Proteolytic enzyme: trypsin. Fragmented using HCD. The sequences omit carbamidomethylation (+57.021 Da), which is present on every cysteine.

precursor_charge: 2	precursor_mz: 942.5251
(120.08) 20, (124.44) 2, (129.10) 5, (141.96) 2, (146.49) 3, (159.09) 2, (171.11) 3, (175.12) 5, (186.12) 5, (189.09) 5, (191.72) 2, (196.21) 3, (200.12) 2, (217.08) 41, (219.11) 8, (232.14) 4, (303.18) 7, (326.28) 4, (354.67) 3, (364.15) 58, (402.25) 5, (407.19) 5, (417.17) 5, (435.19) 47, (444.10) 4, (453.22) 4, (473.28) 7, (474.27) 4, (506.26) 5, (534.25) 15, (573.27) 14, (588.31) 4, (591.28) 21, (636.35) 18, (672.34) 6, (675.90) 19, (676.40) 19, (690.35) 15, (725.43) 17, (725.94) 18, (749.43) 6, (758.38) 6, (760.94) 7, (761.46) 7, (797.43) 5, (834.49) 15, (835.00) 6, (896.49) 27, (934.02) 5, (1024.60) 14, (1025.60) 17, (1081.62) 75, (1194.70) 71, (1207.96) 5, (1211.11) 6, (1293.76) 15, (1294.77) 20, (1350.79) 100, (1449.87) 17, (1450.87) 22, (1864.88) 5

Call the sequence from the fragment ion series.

Taking the precursor at m/z 942.5251 with its charge of 2+, we get a neutral mass of 1883.036 Da.

y fragments, read from the C-terminus, starting with one water and one proton (19.018):
y1 175.12: +156.10 = R
y2 232.14: +57.02 = G
y3 303.18: +71.04 = A
y4 402.25: +99.07 = V
y5 473.28: +71.03 = A
y6 636.35: +163.07 = Y
y7 749.43: +113.08 = L/I
y8 896.49: +147.06 = F
y9 1024.60: +128.11 = K
y10 1081.62: +57.02 = G
y11 1194.70: +113.08 = L/I
y12 1293.76: +99.06 = V
y13 1350.79: +57.03 = G
y14 1449.87: +99.08 = V
MH+ exceeds the last y ion by 434.17, corresponding to residues not identified by this step

b ladder as read from the N-terminus, with a proton (1.007) as the base:
b2 217.08: +216.07 = a gap that could be D + T, or E + S
b3 364.15: +147.07 = F
b4 435.19: +71.04 = A
b5 534.25: +99.06 = V
b6 591.28: +57.03 = G
b7 690.35: +99.07 = V

Partial sequence: <216.07>FAVGVLGKFLYAVAGR. L stands for leucine or isoleucine, which have the same mass.

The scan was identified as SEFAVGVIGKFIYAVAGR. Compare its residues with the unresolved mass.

Gap 216.07 -> SE (216.075)
Its calculated mass is 1883.031 Da, and the precursor gives 1883.036.

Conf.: almost certain, 99%
Assigned peaks: 120.08 immonium F | 171.11 int. AV | 175.12 y1 | 186.12 int. GK | 189.09 a2 | 217.08 b2 | 219.11 int. FA | 232.14 y2 | 303.18 y3 | 364.15 b3 | 402.25 y4 | 407.19 a4 | 417.17 b4-H2O | 435.19 b4 | 473.28 y5 | 506.26 a5 | 534.25 b5 | 573.27 b6-H2O | 591.28 b6 | 636.35 y6 | 672.34 b7-H2O | 675.90 y13++ | 676.40 y13++ 13C | 690.35 b7 | 725.43 y14++ | 725.94 y14++ 13C | 749.43 y7 | 760.94 y15++ | 834.49 y16++ | 896.49 y8 | 934.02 prec-NH3++ | 1024.60 y9 | 1025.60 y9 13C | 1081.62 y10 | 1194.70 y11 | 1293.76 y12 | 1350.79 y13 | 1449.87 y14 | 1450.87 y14 13C